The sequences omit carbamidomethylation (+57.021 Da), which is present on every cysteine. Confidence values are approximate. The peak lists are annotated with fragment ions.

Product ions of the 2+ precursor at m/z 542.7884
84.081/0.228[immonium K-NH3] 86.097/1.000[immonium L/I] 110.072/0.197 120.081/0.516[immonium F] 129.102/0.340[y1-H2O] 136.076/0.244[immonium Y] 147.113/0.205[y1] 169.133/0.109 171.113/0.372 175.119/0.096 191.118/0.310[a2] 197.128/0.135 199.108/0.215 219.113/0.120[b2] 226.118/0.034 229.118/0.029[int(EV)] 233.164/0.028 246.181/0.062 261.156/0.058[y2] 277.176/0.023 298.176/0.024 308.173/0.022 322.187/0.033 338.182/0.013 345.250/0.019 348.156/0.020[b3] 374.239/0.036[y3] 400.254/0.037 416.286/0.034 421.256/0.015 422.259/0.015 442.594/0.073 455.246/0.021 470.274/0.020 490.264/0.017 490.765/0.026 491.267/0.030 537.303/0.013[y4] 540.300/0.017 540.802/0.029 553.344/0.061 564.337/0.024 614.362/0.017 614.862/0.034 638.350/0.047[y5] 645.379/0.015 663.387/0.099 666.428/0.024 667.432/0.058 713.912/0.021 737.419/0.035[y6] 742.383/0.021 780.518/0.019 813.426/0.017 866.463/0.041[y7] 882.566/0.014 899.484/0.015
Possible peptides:
1. AFEVTYLNK: near certain, 99%
Mods: none; Share of listed intensity explained: 60%; Backbone bonds with an ion: 7 of 8; Neutral mass: 1083.562 Da

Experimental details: Enzymatic digestion was performed using trypsin. The peptides were measured on Q Exactive HF.